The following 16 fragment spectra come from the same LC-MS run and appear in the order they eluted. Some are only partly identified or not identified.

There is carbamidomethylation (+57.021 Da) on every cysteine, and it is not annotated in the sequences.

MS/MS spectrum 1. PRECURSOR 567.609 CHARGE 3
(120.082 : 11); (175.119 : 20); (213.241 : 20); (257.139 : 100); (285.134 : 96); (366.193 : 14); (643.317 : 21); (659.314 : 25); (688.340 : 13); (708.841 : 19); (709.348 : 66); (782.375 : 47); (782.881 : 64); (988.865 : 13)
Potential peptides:
1. HFVAEASRDQEQQR [probable, 90%]
Labelled peaks:
(120.082 : 11) (F immonium); (175.119 : 20) (y1); (213.241 : 20) (none); (257.139 : 100) (a2); (285.134 : 96) (b2); (366.193 : 14) (b3-18); (643.317 : 21) (none); (659.314 : 25) (y11(2+)); (688.340 : 13) (y5); (708.841 : 19) (y12(2+)); (709.348 : 66) (none); (782.375 : 47) (y13(2+)); (782.881 : 64) (y13(2+) isotope); (988.865 : 13) (none)

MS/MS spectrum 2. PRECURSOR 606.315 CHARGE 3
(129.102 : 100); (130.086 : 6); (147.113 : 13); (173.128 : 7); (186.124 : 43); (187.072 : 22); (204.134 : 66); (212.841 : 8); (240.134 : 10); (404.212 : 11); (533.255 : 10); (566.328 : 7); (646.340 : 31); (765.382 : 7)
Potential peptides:
1. EGVGKLTDNEKLEAEGK [probable, 90%]
Labelled peaks:
(129.102 : 100) (y1-18); (130.086 : 6) (y1-17); (147.113 : 13) (y1); (173.128 : 7) (none); (186.124 : 43) (y2-18); (187.072 : 22) (b2); (204.134 : 66) (y2); (212.841 : 8) (none); (240.134 : 10) (none); (404.212 : 11) (y4); (533.255 : 10) (y5); (566.328 : 7) (b6-18); (646.340 : 31) (y6); (765.382 : 7) (none)

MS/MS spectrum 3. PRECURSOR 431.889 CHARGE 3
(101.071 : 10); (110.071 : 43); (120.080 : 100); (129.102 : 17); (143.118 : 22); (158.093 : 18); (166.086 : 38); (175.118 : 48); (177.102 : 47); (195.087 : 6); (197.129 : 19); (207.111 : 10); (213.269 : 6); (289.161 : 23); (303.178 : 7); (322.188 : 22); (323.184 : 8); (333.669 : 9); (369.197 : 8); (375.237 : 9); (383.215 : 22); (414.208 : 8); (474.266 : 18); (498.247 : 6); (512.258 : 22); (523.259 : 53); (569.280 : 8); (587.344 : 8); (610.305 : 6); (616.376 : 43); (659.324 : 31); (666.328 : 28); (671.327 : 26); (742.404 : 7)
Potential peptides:
1. QLGLDTPAEGHR [probable, 90%]
Labelled peaks:
(101.071 : 10) (a1); (110.071 : 43) (H immonium); (120.080 : 100) (none); (129.102 : 17) (none); (143.118 : 22) (none); (158.093 : 18) (y1-17); (166.086 : 38) (none); (175.118 : 48) (y1); (177.102 : 47) (none); (195.087 : 6) (none); (197.129 : 19) (none); (207.111 : 10) (none); (213.269 : 6) (none); (289.161 : 23) (none); (303.178 : 7) (none); (322.188 : 22) (none); (323.184 : 8) (none); (333.669 : 9) (y6(2+)); (369.197 : 8) (y3); (375.237 : 9) (none); (383.215 : 22) (none); (414.208 : 8) (none); (474.266 : 18) (none); (498.247 : 6) (y4); (512.258 : 22) (none); (523.259 : 53) (none); (569.280 : 8) (y5); (587.344 : 8) (none); (610.305 : 6) (none); (616.376 : 43) (none); (659.324 : 31) (none); (666.328 : 28) (y6); (671.327 : 26) (none); (742.404 : 7) (none)

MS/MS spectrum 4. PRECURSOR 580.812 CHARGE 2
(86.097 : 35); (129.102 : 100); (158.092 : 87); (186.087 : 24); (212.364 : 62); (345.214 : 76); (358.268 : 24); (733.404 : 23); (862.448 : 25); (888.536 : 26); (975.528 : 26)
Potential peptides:
1. NALESSTLPTK [probable, 90%]
Labelled peaks:
(86.097 : 35) (L/I immonium); (129.102 : 100) (y1-18); (158.092 : 87) (a2); (186.087 : 24) (b2); (212.364 : 62) (none); (345.214 : 76) (y3); (358.268 : 24) (none); (733.404 : 23) (y7); (862.448 : 25) (y8); (888.536 : 26) (none); (975.528 : 26) (y9)

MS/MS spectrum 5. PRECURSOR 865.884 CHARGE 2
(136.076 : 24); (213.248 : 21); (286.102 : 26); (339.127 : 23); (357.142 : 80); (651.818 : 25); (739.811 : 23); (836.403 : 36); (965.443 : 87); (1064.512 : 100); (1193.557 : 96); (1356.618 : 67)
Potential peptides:
1. ESSAYEVEEDGSTVTK [probable, 90%]
Labelled peaks:
(136.076 : 24) (Y immonium); (213.248 : 21) (none); (286.102 : 26) (b3-18); (339.127 : 23) (none); (357.142 : 80) (b4-18); (651.818 : 25) (none); (739.811 : 23) (none); (836.403 : 36) (y8); (965.443 : 87) (y9); (1064.512 : 100) (y10); (1193.557 : 96) (y11); (1356.618 : 67) (y12)

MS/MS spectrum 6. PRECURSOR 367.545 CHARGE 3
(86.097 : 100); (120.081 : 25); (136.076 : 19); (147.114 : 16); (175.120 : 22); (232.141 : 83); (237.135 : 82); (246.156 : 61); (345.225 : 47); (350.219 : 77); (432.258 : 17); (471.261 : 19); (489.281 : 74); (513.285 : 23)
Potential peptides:
1. VHLYVGSIGR [secure, 99%]
Labelled peaks:
(86.097 : 100) (L/I immonium); (120.081 : 25) (none); (136.076 : 19) (Y immonium); (147.114 : 16) (none); (175.120 : 22) (y1); (232.141 : 83) (y2); (237.135 : 82) (b2); (246.156 : 61) (none); (345.225 : 47) (y3); (350.219 : 77) (b3); (432.258 : 17) (y4); (471.261 : 19) (none); (489.281 : 74) (y5); (513.285 : 23) (b4)

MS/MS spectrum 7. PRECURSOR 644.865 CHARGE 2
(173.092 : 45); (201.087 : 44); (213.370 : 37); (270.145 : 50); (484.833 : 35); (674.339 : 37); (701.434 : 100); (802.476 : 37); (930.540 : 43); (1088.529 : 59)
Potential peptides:
1. LSSAQTTALLQR [probable, 90%]
Labelled peaks:
(173.092 : 45) (int TA); (201.087 : 44) (none); (213.370 : 37) (none); (270.145 : 50) (b3-18); (484.833 : 35) (none); (674.339 : 37) (none); (701.434 : 100) (y6); (802.476 : 37) (y7); (930.540 : 43) (y8); (1088.529 : 59) (none)

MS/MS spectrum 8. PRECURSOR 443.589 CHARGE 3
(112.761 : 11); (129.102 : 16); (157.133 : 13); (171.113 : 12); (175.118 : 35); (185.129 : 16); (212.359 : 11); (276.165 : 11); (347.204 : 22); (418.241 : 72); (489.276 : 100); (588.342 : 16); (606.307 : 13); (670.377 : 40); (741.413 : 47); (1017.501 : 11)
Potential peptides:
1. KADIELAVAAATR [secure, 99%]
Labelled peaks:
(112.761 : 11) (none); (129.102 : 16) (none); (157.133 : 13) (int LA-28); (171.113 : 12) (int AV); (175.118 : 35) (y1); (185.129 : 16) (int LA); (212.359 : 11) (none); (276.165 : 11) (y2); (347.204 : 22) (y3); (418.241 : 72) (y4); (489.276 : 100) (y5); (588.342 : 16) (y6); (606.307 : 13) (none); (670.377 : 40) (b6); (741.413 : 47) (b7); (1017.501 : 11) (none)

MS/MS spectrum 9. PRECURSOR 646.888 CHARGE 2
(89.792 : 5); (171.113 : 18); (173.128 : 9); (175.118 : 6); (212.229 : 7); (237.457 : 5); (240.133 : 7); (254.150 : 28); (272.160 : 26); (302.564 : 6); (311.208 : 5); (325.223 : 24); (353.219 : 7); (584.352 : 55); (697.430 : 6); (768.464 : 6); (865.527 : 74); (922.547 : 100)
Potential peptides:
1. IGTVGPALPGVGVR [secure, 99%]
Labelled peaks:
(89.792 : 5) (none); (171.113 : 18) (b2); (173.128 : 9) (none); (175.118 : 6) (y1); (212.229 : 7) (none); (237.457 : 5) (none); (240.133 : 7) (none); (254.150 : 28) (b3-18); (272.160 : 26) (b3); (302.564 : 6) (none); (311.208 : 5) (none); (325.223 : 24) (none); (353.219 : 7) (b4-18); (584.352 : 55) (y6); (697.430 : 6) (y7); (768.464 : 6) (y8); (865.527 : 74) (y9); (922.547 : 100) (y10)

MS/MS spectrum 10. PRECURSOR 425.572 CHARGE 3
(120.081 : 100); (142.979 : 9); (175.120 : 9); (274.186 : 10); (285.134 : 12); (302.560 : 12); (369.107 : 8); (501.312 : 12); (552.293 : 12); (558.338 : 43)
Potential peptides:
1. HFVVSFGGGIVR [probable, 90%]
Labelled peaks:
(120.081 : 100) (F immonium); (142.979 : 9) (none); (175.120 : 9) (y1); (274.186 : 10) (y2); (285.134 : 12) (b2); (302.560 : 12) (none); (369.107 : 8) (none); (501.312 : 12) (y5); (552.293 : 12) (b5-18); (558.338 : 43) (y6)

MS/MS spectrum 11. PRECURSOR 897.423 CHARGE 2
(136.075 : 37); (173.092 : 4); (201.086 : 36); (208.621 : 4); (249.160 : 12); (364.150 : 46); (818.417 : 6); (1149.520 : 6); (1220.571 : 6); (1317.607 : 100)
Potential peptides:
1. AEYIPATDDEAMQALR [probable, 90%]
Labelled peaks:
(136.075 : 37) (Y immonium); (173.092 : 4) (a2); (201.086 : 36) (b2); (208.621 : 4) (none); (249.160 : 12) (none); (364.150 : 46) (b3); (818.417 : 6) (y7); (1149.520 : 6) (y10); (1220.571 : 6) (none); (1317.607 : 100) (y12)

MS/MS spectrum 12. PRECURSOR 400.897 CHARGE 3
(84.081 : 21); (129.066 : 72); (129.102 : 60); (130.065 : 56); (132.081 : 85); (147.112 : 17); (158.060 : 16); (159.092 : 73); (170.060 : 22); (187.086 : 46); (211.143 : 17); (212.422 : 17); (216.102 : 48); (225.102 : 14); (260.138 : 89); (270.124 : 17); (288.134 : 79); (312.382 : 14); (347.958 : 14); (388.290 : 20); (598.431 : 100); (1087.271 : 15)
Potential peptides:
1. TWWEPLLKK [secure, 98%]
Labelled peaks:
(84.081 : 21) (K-17 immonium); (129.066 : 72) (none); (129.102 : 60) (y1-18); (130.065 : 56) (none); (132.081 : 85) (none); (147.112 : 17) (y1); (158.060 : 16) (none); (159.092 : 73) (W immonium); (170.060 : 22) (none); (187.086 : 46) (none); (211.143 : 17) (int PL); (212.422 : 17) (none); (216.102 : 48) (none); (225.102 : 14) (none); (260.138 : 89) (a2); (270.124 : 17) (b2-18); (288.134 : 79) (b2); (312.382 : 14) (none); (347.958 : 14) (none); (388.290 : 20) (y3); (598.431 : 100) (y5); (1087.271 : 15) (none)

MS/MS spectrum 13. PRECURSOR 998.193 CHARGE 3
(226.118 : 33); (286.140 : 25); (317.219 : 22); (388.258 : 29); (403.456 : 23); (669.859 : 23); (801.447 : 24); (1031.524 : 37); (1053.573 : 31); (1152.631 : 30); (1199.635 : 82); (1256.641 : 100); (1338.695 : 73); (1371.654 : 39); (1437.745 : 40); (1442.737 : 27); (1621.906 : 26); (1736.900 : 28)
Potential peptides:
1. VVVNAGERVEVGEVIADGPATENGELALGK [probable, 90%]
Labelled peaks:
(226.118 : 33) (int GPA); (286.140 : 25) (int EVG); (317.219 : 22) (y3); (388.258 : 29) (y4); (403.456 : 23) (none); (669.859 : 23) (b13(2+)); (801.447 : 24) (y8); (1031.524 : 37) (y10); (1053.573 : 31) (b10); (1152.631 : 30) (b11); (1199.635 : 82) (y12); (1256.641 : 100) (y13); (1338.695 : 73) (b13); (1371.654 : 39) (y14); (1437.745 : 40) (b14); (1442.737 : 27) (y15); (1621.906 : 26) (b16); (1736.900 : 28) (b17)

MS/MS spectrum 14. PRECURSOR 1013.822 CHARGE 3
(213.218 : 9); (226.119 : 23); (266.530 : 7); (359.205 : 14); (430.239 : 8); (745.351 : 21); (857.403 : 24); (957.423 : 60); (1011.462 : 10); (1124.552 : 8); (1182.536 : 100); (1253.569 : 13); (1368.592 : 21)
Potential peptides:
1. VSDAEQQVATLTSELVDAPQPDGEEAPSR [probable, 90%]
Labelled peaks:
(213.218 : 9) (none); (226.119 : 23) (int PQ); (266.530 : 7) (none); (359.205 : 14) (y3); (430.239 : 8) (y4); (745.351 : 21) (y7); (857.403 : 24) (b8); (957.423 : 60) (y9); (1011.462 : 10) (b10-18); (1124.552 : 8) (b11-18); (1182.536 : 100) (y11); (1253.569 : 13) (y12); (1368.592 : 21) (y13)

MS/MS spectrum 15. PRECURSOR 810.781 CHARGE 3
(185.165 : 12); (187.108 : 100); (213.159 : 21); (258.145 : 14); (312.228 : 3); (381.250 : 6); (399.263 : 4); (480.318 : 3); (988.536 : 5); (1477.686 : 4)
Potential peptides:
1. LVVSVNDAEAKELHDVLAAVVAPA [uncertain, 60%]
Labelled peaks:
(185.165 : 12) (a2); (187.108 : 100) (y2); (213.159 : 21) (b2); (258.145 : 14) (y3); (312.228 : 3) (b3); (381.250 : 6) (b4-18); (399.263 : 4) (b4); (480.318 : 3) (b5-18); (988.536 : 5) (none); (1477.686 : 4) (none)

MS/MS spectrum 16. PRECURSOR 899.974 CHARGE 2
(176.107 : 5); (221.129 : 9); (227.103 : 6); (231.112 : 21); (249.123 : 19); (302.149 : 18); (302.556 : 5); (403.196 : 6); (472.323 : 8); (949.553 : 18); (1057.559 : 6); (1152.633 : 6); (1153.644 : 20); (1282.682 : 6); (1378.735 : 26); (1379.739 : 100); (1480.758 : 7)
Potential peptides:
1. FTATPEGFTFIDLIAR [probable, 90%]
Labelled peaks:
(176.107 : 5) (none); (221.129 : 9) (a2); (227.103 : 6) (none); (231.112 : 21) (b2-18); (249.123 : 19) (b2); (302.149 : 18) (b3-18); (302.556 : 5) (none); (403.196 : 6) (b4-18); (472.323 : 8) (y4); (949.553 : 18) (none); (1057.559 : 6) (none); (1152.633 : 6) (y10); (1153.644 : 20) (none); (1282.682 : 6) (none); (1378.735 : 26) (y12); (1379.739 : 100) (none); (1480.758 : 7) (none)

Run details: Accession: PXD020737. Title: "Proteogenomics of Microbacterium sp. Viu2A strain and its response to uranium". Organism of origin: Microbacterium sp. Shotgun proteomics of the bacterium Microbacterium sp. Viu2A exposed to 10 µM uranyl nitrate versus an unexposed control. Cells were sampled 30 min, 4 h and 24 h after exposure, and proteins were identified against a database derived from the strain's complete genome. Proteins separated briefly by SDS-PAGE, excised as polyacrylamide bands, trypsin-digested; peptides analysed by nanoLC-MS/MS on a Q Exactive HF with a 180-min gradient. Sample conditions: strain: Viu2A. Cleaved with trypsin. MS/MS acquired on Q Exactive HF.